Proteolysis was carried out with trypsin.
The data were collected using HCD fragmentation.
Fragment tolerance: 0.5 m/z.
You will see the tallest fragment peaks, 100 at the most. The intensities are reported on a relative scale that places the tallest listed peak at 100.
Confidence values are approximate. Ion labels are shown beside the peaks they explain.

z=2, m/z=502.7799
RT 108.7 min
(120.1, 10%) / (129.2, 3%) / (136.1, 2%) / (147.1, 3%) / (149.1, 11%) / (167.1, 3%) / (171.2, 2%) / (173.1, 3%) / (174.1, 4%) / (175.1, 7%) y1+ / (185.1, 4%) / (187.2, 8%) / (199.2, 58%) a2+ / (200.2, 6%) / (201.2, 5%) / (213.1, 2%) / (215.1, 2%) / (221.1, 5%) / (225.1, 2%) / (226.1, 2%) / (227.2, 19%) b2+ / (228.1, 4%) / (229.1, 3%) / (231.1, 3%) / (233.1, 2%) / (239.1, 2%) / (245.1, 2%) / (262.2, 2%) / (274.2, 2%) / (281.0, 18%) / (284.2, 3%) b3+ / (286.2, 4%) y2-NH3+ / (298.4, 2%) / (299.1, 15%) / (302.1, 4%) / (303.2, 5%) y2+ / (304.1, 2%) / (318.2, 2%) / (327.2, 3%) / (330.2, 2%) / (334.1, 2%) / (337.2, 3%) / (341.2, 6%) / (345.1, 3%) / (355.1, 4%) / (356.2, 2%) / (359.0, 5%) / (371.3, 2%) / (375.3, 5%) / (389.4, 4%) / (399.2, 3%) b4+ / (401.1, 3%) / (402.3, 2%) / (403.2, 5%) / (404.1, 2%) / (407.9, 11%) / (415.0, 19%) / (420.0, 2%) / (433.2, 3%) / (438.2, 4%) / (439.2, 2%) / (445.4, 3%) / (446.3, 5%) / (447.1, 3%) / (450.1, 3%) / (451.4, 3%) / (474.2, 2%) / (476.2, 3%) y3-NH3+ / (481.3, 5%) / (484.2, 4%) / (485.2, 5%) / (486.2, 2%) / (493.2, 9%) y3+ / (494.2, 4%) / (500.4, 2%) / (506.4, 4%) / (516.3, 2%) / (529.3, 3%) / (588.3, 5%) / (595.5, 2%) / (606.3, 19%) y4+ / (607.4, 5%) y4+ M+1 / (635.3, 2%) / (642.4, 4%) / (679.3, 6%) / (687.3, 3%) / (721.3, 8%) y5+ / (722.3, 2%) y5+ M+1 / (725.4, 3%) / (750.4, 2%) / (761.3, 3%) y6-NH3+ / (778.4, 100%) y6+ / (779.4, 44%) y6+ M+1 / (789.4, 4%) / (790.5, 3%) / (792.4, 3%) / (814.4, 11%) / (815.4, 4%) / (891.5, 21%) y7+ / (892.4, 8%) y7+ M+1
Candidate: LLGDLW[+3.9949]QR [90%]
Modified residues: oxidation to kynurenine on W6
Formula: C45H73N13O13
Calculated mass: 1003.5451 Da
Precursor error: +0.2 ppm
Explained intensity: 49%
Bonds covered: 7 of 7
Stretches of unproven order: none